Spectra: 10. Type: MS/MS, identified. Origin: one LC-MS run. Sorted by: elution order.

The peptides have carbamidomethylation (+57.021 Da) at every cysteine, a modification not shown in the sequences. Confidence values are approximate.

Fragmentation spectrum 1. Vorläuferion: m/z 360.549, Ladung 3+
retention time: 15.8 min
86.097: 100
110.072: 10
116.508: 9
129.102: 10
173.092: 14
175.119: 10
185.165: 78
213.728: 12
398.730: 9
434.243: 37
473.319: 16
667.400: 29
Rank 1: LVAEGHLGRK [90%]
Peak assignments: 86.097 is immonium L/I | 110.072 is immonium H | 129.102 is y1-H2O | 185.165 is a2 | 398.730 is y7^2 | 434.243 is y8^2 | 473.319 is y4 | 667.400 is y6

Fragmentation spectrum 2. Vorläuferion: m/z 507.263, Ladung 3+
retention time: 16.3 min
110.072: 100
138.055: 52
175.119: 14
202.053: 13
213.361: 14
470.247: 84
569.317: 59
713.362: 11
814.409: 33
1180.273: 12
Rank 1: AARDELGTHVSHAR [90%]
Peak assignments: 110.072 is immonium H | 175.119 is y1 | 470.247 is y4 | 569.317 is y5 | 713.362 is b7 | 814.409 is b8

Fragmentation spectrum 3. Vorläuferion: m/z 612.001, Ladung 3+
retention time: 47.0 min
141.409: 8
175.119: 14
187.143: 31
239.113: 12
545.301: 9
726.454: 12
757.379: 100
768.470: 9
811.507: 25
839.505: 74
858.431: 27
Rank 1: IRVQLSAAHTPDQIER [90%]
Peak assignments: 175.119 is y1 | 239.113 is int. HT | 545.301 is y4 | 757.379 is y6 | 768.470 is b7 | 811.507 is a8 | 839.505 is b8 | 858.431 is y7

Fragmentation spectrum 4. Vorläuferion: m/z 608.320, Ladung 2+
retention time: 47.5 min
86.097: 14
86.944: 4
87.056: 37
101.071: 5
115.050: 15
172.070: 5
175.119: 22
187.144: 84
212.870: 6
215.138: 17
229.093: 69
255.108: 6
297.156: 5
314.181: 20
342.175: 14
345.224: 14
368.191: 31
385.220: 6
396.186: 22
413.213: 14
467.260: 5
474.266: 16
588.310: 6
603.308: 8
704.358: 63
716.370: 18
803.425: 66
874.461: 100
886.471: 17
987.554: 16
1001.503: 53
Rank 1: GGNLAVTEEGIR [99%]
Peak assignments: 86.097 is immonium L/I | 87.056 is a2 | 115.050 is b2 | 172.070 is int. GN | 175.119 is y1 | 229.093 is b3 | 314.181 is a4 | 342.175 is b4 | 345.224 is y3 | 385.220 is a5 | 396.186 is b5-NH3 | 413.213 is b5 | 474.266 is y4 | 603.308 is y5 | 704.358 is y6 | 803.425 is y7 | 874.461 is y8 | 987.554 is y9

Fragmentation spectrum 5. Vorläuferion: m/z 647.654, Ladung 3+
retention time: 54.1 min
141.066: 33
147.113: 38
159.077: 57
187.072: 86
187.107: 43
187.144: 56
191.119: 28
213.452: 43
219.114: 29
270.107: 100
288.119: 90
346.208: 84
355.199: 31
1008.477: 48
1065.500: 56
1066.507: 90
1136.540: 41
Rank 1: GETLSVAFAGPGQHQDAGAK [90%]
Peak assignments: 147.113 is y1 | 159.077 is a2 | 187.072 is b2 | 187.107 is int. SV | 191.119 is int. AF-CO | 219.114 is int. AF | 270.107 is b3-H2O | 288.119 is b3 | 346.208 is y4 | 1008.477 is y10 | 1065.500 is y11 | 1136.540 is y12

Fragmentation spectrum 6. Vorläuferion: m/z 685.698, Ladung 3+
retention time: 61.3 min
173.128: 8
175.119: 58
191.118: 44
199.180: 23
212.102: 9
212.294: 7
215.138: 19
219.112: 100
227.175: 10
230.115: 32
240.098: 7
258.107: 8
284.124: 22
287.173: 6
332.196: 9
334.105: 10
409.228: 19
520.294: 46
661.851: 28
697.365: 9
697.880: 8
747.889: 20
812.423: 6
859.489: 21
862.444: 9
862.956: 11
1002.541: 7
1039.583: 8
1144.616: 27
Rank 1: FAITQTAPADYPTIRPHR [90%]
Peak assignments: 175.119 is y1 | 191.118 is a2 | 212.102 is int. TQ-H2O | 215.138 is int. IT | 219.112 is b2 | 230.115 is int. TQ | 284.124 is int. PAD | 332.196 is b3 | 409.228 is y3 | 520.294 is y8^2 | 661.851 is y11^2 | 697.365 is y12^2 | 747.889 is y13^2 | 812.423 is b8-H2O | 859.489 is y7-NH3 | 862.444 is y15^2 | 1039.583 is y8

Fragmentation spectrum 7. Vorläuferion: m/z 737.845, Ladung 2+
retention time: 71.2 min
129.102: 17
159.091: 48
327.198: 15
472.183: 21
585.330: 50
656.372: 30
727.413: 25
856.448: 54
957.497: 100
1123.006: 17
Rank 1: ESDWTEAAPEALR [90%]
Peak assignments: 159.091 is immonium W | 585.330 is y5 | 656.372 is y6 | 727.413 is y7 | 856.448 is y8 | 957.497 is y9

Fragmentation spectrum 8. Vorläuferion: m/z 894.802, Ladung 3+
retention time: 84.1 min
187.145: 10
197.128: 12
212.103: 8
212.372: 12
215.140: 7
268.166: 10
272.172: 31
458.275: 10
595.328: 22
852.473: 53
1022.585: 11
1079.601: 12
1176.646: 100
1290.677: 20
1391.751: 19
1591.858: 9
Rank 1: LTAGDFQGTTVSLTNPGGIGTVHSVPR [90%]
Peak assignments: 187.145 is a2 | 197.128 is b2-H2O | 212.103 is int. NP | 215.140 is b2 | 268.166 is b3-H2O | 272.172 is y2 | 458.275 is y4 | 595.328 is y5 | 852.473 is y8 | 1022.585 is y10 | 1079.601 is y11 | 1176.646 is y12 | 1290.677 is y13 | 1391.751 is y14 | 1591.858 is y16

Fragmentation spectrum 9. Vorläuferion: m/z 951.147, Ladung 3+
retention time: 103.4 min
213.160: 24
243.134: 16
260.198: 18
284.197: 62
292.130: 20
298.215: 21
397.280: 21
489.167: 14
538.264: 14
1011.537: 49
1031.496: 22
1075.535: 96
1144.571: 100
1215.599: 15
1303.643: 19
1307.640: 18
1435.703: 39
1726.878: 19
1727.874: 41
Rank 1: KSTLEVEDEIYQIEVPM(ox)EDVVEIK [90%]
Peak assignments: 243.134 is int. LE | 260.198 is y2 | 292.130 is int. YQ | 489.167 is int. PM(ox)ED | 538.264 is y9^2 | 1011.537 is y9-CH4SO | 1031.496 is b9 | 1075.535 is y9 | 1144.571 is b10 | 1303.643 is y11 | 1307.640 is b11 | 1435.703 is b12

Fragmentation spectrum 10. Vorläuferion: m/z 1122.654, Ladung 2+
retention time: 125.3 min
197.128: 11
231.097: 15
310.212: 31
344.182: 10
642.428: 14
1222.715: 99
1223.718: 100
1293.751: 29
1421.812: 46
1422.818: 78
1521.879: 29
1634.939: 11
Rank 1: TELAPVLVGAAPLSPADVVAVVR [90%]
Peak assignments: 197.128 is int. PV | 231.097 is b2 | 310.212 is int. PVL | 344.182 is b3 | 642.428 is y6 | 1222.715 is y12 | 1223.718 is y12 13C | 1293.751 is y13 | 1421.812 is y15 | 1422.818 is y15 13C

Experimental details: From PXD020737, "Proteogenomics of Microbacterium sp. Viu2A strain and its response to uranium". Organism(s): Microbacterium sp. Proteins separated briefly by SDS-PAGE, excised as polyacrylamide bands, trypsin-digested; peptides analysed by nanoLC-MS/MS on a Q Exactive HF with a 180-min gradient. Sample conditions: strain: Viu2A. Proteins were digested with trypsin. Recorded on Q Exactive HF.